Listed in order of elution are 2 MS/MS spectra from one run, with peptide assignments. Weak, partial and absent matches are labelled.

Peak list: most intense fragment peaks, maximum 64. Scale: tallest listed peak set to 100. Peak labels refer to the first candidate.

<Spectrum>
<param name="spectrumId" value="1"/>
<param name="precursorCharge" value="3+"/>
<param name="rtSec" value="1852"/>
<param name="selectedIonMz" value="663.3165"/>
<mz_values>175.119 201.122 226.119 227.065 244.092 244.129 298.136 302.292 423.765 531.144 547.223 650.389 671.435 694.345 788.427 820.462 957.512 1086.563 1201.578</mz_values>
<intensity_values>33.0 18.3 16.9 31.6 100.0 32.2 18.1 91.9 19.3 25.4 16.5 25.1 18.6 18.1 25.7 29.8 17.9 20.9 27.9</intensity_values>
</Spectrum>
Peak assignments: 175.119 y1; 227.065 b2-NH3; 244.092 b2; 694.345 y11²⁺; 820.462 y6; 957.512 y7; 1086.563 y8; 1201.578 y9
Proposed peptide: DQVEESVDEHQYQLLR
How sure: good, 90%
Intensity explained: 48%
Backbone bonds with an ion: 7 of 15
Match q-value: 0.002

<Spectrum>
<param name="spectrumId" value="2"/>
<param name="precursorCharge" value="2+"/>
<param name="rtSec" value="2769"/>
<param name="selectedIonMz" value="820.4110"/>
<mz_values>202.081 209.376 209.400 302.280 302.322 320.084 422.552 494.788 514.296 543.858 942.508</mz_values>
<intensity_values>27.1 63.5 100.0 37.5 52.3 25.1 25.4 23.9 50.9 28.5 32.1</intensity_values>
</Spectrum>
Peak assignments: 202.081 b2; 514.296 y5; 942.508 y8
Proposed peptide: NSSYFVEWIPNGVK
How sure: tentative, 60%

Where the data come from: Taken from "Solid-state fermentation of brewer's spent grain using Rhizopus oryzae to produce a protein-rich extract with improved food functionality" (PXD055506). The study covers Hordeum vulgare and Rhizopus arrhizus. Brewer's spent grain, a brewing side stream, was fermented in solid state with the edible fungus Rhizopus oryzae to make a protein-rich extract for food use. Proteomics characterised the protein composition of raw and fermented spent grain and of protein extracts made from fermented and non-fermented grain, including different fermentation times. Proteins extracted in iST PreOmics Lyse buffer with focused ultrasonication, digested with the iST PreOmics kit; LC-MS/MS on a Q Exactive HF. The sample: treatment: solid-state fermentation with Rhizopus oryzae; material: brewer's spent grain. Proteins were proteolysed with trypsin. Instrument: Q Exactive HF (fragmentation by HCD).